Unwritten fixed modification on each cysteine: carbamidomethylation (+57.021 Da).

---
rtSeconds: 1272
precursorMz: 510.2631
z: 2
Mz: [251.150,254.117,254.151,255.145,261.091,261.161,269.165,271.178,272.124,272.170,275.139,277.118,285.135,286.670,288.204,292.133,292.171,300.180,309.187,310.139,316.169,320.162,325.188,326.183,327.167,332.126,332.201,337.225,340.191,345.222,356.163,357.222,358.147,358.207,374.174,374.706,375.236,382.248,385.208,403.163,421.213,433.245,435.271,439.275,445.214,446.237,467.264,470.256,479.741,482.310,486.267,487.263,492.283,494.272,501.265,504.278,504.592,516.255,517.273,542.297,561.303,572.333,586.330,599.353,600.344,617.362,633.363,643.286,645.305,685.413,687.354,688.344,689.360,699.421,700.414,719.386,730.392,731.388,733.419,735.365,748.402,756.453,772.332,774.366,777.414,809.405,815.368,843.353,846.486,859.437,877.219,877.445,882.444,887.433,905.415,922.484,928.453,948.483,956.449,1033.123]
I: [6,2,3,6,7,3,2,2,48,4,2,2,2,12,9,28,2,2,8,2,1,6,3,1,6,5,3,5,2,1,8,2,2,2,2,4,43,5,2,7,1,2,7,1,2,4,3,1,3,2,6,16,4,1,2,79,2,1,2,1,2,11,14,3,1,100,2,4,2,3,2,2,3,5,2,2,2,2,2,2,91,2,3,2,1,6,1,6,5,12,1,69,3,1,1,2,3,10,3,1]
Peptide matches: {"AAEMLESLR": 0.99}
Modifications: none
Formula: C42H74N12O15S
Matched intensity: 66%
Bond coverage: 7 of 8
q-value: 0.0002
Measured neutral mass: 1018.512 Da
Fragment annotation: 617.362 is y5, 748.402 is y6, 504.278 is y4, 877.445 is y7, 272.124 is b3, 375.236 is y3, 859.437 is y7-H2O, 948.483 is y8, 288.204 is y2, 356.163 is EML-H2O internal, 309.187 is y5 2+, 403.163 is b4, 261.091 is EM internal, 486.267 is y4-H2O, 332.126 is AEM internal, 374.706 is y6 2+, 599.353 is y5-H2O, 271.178 is y2-NH3, 374.174 is EML internal, 300.180 is y5-H2O 2+, 358.207 is y3-NH3, 445.214 is AEML internal, 254.117 is b3-H2O, 730.392 is y6-H2O, 357.222 is y3-H2O

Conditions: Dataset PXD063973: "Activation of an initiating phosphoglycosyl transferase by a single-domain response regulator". The biological source of the sample is Myxococcus xanthus DK 1622. Recorded for this sample: strain: DK1622 background; material: cells. The digestion used trypsin. Mass spectrometer Orbitrap Exploris 480, fragmentation HCD.